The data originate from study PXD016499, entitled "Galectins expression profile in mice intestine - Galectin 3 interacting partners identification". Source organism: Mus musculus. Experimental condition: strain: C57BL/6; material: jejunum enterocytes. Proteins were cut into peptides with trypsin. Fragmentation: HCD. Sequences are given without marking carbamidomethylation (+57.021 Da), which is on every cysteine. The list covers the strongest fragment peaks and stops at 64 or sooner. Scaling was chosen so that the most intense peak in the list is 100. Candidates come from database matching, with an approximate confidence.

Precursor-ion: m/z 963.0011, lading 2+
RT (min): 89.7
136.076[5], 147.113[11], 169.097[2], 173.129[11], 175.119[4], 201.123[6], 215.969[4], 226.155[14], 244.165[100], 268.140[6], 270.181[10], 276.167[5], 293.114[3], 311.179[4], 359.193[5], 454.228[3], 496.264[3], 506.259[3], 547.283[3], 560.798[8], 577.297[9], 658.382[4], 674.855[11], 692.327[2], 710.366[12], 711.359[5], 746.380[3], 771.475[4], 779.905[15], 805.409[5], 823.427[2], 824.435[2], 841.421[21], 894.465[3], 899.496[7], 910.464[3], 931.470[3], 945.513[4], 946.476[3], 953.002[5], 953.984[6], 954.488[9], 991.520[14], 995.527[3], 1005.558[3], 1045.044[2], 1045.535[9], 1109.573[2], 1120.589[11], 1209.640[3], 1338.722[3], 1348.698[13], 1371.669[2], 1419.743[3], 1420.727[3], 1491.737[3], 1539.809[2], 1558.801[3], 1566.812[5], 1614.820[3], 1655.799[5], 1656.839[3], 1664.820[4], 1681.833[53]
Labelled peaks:
mz,ion
147.113,y_1
244.165,y_2
359.193,y_3
506.259,y_4
577.297,y_5
692.327,y_6
805.409,y_7
1614.820,y_14
311.179,b_2
658.382,b_5
1005.558,b_8
1120.589,b_9
560.798,b_9++
1348.698,b_11
674.855,b_11++
1419.743,b_12
710.366,b_12++
1566.812,b_13
1681.833,b_14
841.421,b_14++
226.155,y_2-H2O
1664.820,b_14-NH3
953.984,precursor-H2O++
954.488,precursor-NH3++
173.129,LS-CO internal
201.123,LS internal
Match: (+26.02)-QRPIHLSFDIDAFDPK (0.90)
Calculated monoisotopic mass: 1923.9843 Da | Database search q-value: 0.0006 | Protein's organism: Mus musculus | Measured neutral mass: 1923.988 Da